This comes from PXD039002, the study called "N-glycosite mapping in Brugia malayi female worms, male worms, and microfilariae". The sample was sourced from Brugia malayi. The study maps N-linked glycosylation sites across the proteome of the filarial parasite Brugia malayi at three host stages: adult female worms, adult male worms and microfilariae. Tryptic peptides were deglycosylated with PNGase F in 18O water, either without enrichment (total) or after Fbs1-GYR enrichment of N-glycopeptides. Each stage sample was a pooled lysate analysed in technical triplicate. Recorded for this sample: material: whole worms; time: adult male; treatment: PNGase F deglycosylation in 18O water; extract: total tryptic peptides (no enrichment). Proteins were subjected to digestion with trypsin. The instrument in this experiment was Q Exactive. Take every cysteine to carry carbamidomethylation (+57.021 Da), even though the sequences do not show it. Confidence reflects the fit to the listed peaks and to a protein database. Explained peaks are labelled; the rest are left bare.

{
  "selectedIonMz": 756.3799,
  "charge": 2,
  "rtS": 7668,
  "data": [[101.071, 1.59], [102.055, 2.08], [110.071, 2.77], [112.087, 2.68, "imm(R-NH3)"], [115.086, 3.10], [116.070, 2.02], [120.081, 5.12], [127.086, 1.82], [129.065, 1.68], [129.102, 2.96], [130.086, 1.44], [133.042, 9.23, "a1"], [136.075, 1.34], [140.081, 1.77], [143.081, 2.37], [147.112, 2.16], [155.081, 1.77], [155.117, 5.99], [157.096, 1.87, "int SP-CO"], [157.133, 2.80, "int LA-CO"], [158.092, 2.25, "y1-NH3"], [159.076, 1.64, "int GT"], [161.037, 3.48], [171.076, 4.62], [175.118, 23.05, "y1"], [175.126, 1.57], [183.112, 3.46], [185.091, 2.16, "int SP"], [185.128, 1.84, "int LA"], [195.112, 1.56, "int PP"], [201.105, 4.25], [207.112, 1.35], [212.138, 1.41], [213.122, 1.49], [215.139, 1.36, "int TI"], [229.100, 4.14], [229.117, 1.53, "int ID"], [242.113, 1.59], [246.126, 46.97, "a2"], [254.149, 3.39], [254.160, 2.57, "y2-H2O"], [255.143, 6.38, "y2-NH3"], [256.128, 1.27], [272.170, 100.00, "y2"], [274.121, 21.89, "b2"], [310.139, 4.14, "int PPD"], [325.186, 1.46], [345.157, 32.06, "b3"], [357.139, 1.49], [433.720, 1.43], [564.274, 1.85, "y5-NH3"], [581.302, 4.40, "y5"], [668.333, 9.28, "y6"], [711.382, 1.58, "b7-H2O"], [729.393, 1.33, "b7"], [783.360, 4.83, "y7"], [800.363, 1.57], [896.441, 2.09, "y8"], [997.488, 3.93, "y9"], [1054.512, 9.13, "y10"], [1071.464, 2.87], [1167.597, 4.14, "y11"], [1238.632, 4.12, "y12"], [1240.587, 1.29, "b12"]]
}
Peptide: CLALGTIDSPPDPR
Probability correct: 99%
Modified residues: only the fixed ones
Molecular formula: C64H106N18O22S
Theoretical neutral mass: 1510.7450 Da
Matched intensity: 80%
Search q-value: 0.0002
From protein: Calcium-transporting ATPase (bma-sca-1, A0A0I9R347)
Residues: 563-576
Species: Brugia malayi
Neutral mass: 1510.745 Da
Order not shown by the fragments: C1-L2, P10-D12